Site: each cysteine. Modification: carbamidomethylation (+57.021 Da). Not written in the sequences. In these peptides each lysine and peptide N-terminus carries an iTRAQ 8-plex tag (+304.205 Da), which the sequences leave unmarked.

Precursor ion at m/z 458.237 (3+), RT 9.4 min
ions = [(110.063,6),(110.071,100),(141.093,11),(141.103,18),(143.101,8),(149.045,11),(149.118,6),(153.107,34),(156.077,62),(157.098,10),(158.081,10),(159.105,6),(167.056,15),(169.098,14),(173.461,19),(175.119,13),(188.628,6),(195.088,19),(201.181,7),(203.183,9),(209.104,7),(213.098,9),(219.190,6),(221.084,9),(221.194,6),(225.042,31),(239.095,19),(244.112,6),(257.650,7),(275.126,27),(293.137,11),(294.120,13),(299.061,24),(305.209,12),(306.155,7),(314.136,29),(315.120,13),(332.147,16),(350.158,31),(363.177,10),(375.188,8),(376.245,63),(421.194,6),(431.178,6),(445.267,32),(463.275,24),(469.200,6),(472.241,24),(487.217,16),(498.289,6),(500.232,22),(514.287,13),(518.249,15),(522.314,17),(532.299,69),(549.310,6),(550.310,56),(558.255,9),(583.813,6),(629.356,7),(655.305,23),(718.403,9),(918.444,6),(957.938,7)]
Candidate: ASSPAPAHGHH (confidence 99%)
Modifications: only the fixed ones | Theoretical neutral mass: 1371.6950 Da | Matched intensity: 58% | Protein match: ATP synthase membrane subunit j (ATP5MJ, A0A4X1TX70) | Location: 50-60 | Species: Sus scrofa | Order not fixed by the main ion series: P4-A5
Annotation:
* 110.071 = Imm-H
* 141.103 = internal PA-CO
* 156.077 = y1
* 169.098 = internal PA
* 195.088 = internal HG
* 209.104 = internal AH
* 244.112 = y4^2
* 275.126 = y2-H2O
* 293.137 = y2
* 306.155 = internal PAH
* 332.147 = y3-H2O
* 350.158 = y3
* 363.177 = internal PAHG
* 376.245 = b1
* 445.267 = b2-H2O
* 463.275 = b2
* 487.217 = y4
* 522.314 = a3
* 532.299 = b3-H2O
* 550.310 = b3
* 558.255 = y5
* 629.356 = b4-H2O
* 655.305 = y6
* 718.403 = b5

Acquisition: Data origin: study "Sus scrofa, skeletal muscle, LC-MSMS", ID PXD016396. Species sampled: Sus scrofa domesticus. Sample details: run type: fraction series; strain: Duroc x Landrace x Large White crossbred; material: longissimus dorsi skeletal muscle; multiplexed diets: control (1.31% lysine), lysine deficiency (0.83% lysine), lysine rescue, pooled reference; fraction: 8. Protein digestion was performed with trypsin. Acquisition: HCD on Orbitrap Fusion.